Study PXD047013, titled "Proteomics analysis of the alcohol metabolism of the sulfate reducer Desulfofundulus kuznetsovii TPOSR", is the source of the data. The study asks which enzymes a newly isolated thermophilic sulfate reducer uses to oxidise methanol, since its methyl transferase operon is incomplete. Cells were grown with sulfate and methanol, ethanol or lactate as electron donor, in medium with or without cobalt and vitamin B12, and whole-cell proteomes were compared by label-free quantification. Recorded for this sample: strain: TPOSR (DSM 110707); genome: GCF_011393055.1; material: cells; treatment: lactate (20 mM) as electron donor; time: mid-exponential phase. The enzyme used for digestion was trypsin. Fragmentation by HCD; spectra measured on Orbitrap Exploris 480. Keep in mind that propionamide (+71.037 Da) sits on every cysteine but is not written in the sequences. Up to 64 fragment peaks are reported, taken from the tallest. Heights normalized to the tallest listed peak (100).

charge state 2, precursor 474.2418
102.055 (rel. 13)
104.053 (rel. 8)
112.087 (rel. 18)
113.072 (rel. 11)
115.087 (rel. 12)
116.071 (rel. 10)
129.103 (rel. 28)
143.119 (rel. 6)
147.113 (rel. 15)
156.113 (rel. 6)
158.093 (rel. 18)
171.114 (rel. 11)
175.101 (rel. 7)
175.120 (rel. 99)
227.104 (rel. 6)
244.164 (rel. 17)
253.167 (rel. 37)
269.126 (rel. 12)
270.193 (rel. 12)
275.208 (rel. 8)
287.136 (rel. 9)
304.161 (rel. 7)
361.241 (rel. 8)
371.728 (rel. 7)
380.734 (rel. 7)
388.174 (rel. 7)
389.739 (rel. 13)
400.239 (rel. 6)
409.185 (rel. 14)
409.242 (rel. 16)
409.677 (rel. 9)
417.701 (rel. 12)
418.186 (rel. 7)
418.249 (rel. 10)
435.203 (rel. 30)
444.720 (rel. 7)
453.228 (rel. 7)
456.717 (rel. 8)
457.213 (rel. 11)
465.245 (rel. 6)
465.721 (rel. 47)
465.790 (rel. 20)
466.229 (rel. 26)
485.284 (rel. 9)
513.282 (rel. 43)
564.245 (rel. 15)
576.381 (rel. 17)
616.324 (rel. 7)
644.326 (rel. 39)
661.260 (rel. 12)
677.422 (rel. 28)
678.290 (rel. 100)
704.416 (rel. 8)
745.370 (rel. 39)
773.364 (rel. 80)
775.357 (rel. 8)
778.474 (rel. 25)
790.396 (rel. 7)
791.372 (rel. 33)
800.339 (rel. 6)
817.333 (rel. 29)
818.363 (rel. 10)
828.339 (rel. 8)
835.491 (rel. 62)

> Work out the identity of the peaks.
102.055 E immonium
104.053 M immonium
112.087 R-NH3 immonium
158.093 y1-NH3+
175.120 y1+
253.167 b2-NH3+
270.193 b2+
287.136 y2-NH3+
304.161 y2+
409.185 y6-NH3++
417.701 y6++
435.203 y3+
485.284 a4+
513.282 b4+
564.245 y4+
616.324 a5+
644.326 b5+
661.260 y5-NH3+
678.290 y5+
745.370 a6+
773.364 b6+

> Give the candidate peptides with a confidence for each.
LRNEMER, 0.99

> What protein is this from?
Ribonuclease Y (rny, A0A6N7IRY7, Desulfofundulus thermobenzoicus), residues 65 to 71 (other genes whose proteins hold it: 1).